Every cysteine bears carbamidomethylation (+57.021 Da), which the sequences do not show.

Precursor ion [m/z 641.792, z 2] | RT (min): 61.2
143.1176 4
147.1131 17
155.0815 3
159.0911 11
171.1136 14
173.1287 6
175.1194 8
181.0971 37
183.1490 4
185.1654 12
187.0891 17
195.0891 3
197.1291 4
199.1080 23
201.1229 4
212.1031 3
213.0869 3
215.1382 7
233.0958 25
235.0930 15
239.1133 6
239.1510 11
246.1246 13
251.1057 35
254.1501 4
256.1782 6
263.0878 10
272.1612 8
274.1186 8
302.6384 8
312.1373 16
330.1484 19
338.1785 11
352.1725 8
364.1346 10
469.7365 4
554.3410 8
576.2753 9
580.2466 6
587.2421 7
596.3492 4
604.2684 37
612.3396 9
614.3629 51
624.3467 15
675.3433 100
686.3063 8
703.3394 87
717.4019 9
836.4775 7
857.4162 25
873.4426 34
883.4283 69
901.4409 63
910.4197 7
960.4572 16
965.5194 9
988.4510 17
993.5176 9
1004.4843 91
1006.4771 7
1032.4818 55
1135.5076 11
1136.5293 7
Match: VRGMCVPTMMT (almost certain)
Modified residues: only the fixed ones
Elemental formula: C51H91N15O15S4
Monoisotopic mass: 1281.5702 Da
Intensity explained: 60%
Bond coverage: 5 of 10
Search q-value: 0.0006
Explained peaks: {"251.1057": "y2", "580.2466": "y5", "256.1782": "b2", "604.2684": "b5", "302.6384": "b5 2+", "703.3394": "b6", "352.1725": "b6 2+", "901.4409": "b8", "1032.4818": "b9", "233.0958": "y2-H2O", "364.1346": "y3-H2O", "239.1510": "b2-NH3", "587.2421": "b5-NH3", "686.3063": "b6-NH3", "883.4283": "b8-H2O", "576.2753": "a5", "675.3433": "a6", "873.4426": "a8", "1004.4843": "a9", "312.1373": "int(PTM-H2O)", "330.1484": "int(PTM)"}

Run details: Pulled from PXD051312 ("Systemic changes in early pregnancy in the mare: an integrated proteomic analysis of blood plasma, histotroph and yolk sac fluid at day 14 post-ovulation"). The sample was obtained from Equus caballus. Cleaved with trypsin. The data were collected using HCD fragmentation.